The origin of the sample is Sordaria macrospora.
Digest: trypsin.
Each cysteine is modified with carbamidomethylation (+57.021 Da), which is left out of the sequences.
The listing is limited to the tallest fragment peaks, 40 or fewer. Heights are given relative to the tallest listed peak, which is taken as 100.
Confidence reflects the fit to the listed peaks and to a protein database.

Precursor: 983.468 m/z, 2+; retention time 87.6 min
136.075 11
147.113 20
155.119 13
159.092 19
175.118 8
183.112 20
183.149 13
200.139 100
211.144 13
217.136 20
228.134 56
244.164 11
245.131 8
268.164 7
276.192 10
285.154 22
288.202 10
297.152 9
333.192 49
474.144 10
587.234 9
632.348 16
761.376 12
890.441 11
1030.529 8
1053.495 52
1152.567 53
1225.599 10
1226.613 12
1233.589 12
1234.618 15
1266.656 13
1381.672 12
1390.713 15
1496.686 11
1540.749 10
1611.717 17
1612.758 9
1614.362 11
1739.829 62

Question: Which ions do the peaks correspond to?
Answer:
- 136.08: imm. Y
- 147.11: y1
- 159.09: imm. W
- 200.14: a2
- 228.13: b2
- 285.15: b3
- 333.19: y2
- 632.35: y4
- 890.44: y6
- 1053.50: y7
- 1152.57: y8

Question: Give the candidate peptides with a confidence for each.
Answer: NLGADDDIVYEEWIWK - secure

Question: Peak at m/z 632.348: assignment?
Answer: m/z 632.348 represents y4, namely the last 4 residues (WIWK), charge 1+.

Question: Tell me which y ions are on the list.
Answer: y1, y2, y4, y6, y7 and y8.

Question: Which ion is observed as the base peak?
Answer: For m/z 200.139, the assignment is a2: the first 2 residues (NL), charge 1+, minus CO.